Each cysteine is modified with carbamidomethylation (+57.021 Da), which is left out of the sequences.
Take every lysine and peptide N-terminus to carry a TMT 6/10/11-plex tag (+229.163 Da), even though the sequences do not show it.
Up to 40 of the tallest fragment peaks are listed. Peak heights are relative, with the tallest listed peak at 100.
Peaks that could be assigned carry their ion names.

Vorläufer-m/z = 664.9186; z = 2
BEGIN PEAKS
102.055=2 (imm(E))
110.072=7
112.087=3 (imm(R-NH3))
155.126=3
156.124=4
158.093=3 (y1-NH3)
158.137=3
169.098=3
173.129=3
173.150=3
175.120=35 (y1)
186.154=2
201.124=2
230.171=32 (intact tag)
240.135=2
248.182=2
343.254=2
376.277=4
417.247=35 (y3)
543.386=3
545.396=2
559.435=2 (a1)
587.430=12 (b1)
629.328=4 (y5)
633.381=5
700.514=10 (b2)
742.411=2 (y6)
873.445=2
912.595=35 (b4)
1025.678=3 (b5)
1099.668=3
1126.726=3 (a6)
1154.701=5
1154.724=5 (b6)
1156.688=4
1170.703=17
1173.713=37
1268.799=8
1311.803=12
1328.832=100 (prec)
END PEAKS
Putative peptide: KLPDLER - 70% / KLPDIER - 25%
The I/L forms fit the peaks equally well.
Observed mass: 1327.823 Da

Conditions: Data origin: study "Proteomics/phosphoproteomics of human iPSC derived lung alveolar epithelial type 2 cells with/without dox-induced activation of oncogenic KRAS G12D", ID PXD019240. Sample organism: Homo sapiens. The sample: strain: iPSC line with NKX2-1 GFP and SFTPC tdTomato reporters; material: iPSC-derived alveolar epithelial type 2 cells; genotype: doxycycline-inducible KRAS G12D in AAVS1; extract: whole proteome; tmt mix: doxycycline vs vehicle. Proteins were cut into peptides with trypsin. The measurements were made on Q Exactive HF-X. Multiply charged fragments may be listed at their singly charged m/z, since the data were charge-deconvoluted.